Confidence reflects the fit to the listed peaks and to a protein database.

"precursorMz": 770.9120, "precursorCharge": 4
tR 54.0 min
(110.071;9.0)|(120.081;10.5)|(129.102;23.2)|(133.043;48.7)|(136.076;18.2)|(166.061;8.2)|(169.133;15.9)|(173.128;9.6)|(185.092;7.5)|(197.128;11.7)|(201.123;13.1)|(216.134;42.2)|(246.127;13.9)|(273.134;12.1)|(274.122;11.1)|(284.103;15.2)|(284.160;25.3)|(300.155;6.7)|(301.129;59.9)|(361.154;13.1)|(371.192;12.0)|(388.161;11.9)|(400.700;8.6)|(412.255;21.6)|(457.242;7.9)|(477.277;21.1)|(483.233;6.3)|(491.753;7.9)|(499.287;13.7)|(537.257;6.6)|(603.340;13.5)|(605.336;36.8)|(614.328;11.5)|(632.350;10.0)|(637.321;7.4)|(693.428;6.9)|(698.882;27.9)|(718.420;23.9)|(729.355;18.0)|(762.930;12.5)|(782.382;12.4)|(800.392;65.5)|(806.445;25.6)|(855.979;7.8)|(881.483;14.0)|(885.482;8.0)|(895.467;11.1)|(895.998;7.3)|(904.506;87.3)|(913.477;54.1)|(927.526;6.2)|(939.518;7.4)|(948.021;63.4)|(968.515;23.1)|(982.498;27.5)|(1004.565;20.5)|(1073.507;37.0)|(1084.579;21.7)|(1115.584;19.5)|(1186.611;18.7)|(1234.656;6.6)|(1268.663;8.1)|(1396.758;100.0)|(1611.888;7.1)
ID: YHSLLDALC(cam)ISPVSKPLAFSYLQSSRK (99%)
Mods: carbamidomethylation on C9
Calculated monoisotopic mass: 3079.6165 Da
Share of listed intensity explained: 85%
Bond coverage: 18 of 26
Taxon: Homo sapiens
Residues the ladder does not order: Y1-H2, I10-S11, P16-A18, S24-K27
Marked peaks: [(110.071, "Imm-H"), (120.081, "Imm-F"), (129.102, "y1-H2O"), (133.043, "Imm-C(cam)"), (136.076, "Imm-Y"), (169.133, "int(PV-CO)"), (173.128, "int(SL-CO)"), (185.092, "int(SP)"), (197.128, "int(PV)"), (201.123, "int(SL)"), (216.134, "int(SK)"), (246.127, "int(LC(cam)-CO)"), (273.134, "a2"), (274.122, "int(LC(cam))"), (284.160, "int(SPV)"), (300.155, "int(LDA)"), (301.129, "b2"), (361.154, "int(C(cam)IS)"), (371.192, "int(SPVS)"), (388.161, "b3"), (400.700, "b7(2+)"), (412.255, "int(PVSK)"), (457.242, "b8(2+)"), (477.277, "y4"), (483.233, "b4-H2O"), (537.257, "b9(2+)"), (603.340, "y16(3+)"), (605.336, "y5"), (614.328, "b5"), (637.321, "b11(2+)"), (698.882, "y12(2+)"), (718.420, "y6"), (729.355, "b6"), (762.930, "y13(2+)"), (782.382, "b7-H2O"), (800.392, "b7"), (806.445, "y14(2+)"), (855.979, "y15(2+)"), (881.483, "y7"), (885.482, "a8"), (895.467, "b8-H2O"), (895.998, "y16-NH3(2+)"), (904.506, "y16(2+)"), (913.477, "b8"), (968.515, "y8"), (1004.565, "y18(2+)"), (1073.507, "b9"), (1084.579, "y19(2+)"), (1115.584, "y9"), (1396.758, "y12"), (1611.888, "y14")]

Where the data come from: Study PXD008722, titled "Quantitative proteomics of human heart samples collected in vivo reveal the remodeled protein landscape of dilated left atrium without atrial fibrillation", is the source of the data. Sample origin: Homo sapiens. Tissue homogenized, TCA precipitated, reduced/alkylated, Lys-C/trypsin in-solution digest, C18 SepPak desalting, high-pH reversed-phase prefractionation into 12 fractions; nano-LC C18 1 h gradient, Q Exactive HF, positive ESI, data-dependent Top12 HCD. The sample was digested using trypsin. How were the ions fragmented? By HCD.